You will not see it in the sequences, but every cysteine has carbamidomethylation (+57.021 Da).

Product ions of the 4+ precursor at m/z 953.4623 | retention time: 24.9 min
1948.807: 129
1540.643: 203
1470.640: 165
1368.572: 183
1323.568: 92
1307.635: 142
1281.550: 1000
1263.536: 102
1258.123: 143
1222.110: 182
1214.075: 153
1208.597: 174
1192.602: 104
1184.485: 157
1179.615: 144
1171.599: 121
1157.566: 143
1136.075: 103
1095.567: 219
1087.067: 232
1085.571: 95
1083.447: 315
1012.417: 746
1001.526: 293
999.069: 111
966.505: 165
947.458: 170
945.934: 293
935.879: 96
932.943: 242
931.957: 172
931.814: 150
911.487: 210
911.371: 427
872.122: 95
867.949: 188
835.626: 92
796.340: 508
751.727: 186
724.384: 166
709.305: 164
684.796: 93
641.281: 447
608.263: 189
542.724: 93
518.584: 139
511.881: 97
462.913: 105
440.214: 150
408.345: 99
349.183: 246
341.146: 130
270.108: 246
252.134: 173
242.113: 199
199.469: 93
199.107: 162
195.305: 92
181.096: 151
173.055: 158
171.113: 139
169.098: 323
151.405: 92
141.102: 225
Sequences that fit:
1. (carb)-EPAPASAAKQEKPAEKPAETPVATSPTATDSTSGDSSR (very likely)
Mods: carbamylation on the N-terminus | Elemental formula: C157H256N46O64 | Calculated monoisotopic mass: 3809.8191 Da | Precursor mass error: +0.2 ppm | Protein: UV excision repair protein RAD23 homolog B (RAD23B, P54727) | Residues: 136-173 | Species: Homo sapiens | Observed mass: 3809.820 Da | Order not fixed by the main ion series: P4-V22, S33-D35, S36-R38
Marked peaks: 1281.550 y13; 1012.417 y10; 796.340 y8; 641.281 y13²⁺; 911.371 y9; 169.098 internal-PA; 1083.447 y11; 270.108 b2; 349.183 y3; 141.102 internal-PA-CO; 1540.643 y16; 242.113 a2; 608.263 y6; 1368.572 y14; 1222.110 b24²⁺; 709.305 y7; 199.107 internal-TP; 173.055 b1; 1184.485 y12; 181.096 internal-TP-H2O; 1157.566 y35³⁺; 171.113 internal-VA; 341.146 b3; 1171.599 b23²⁺; 1136.075 b22²⁺; 1263.536 y13-H2O; 684.796 y14²⁺

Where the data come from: In terms of species, the sample is from Homo sapiens. Experimental condition: clinical group: histologically normal; time: fetal; material: testis; extract: basic reversed-phase peptide fractionation; method: basic reversed-phase fractionation, LTQ Orbitrap Elite; fraction: 05. Method used for fragmentation: HCD.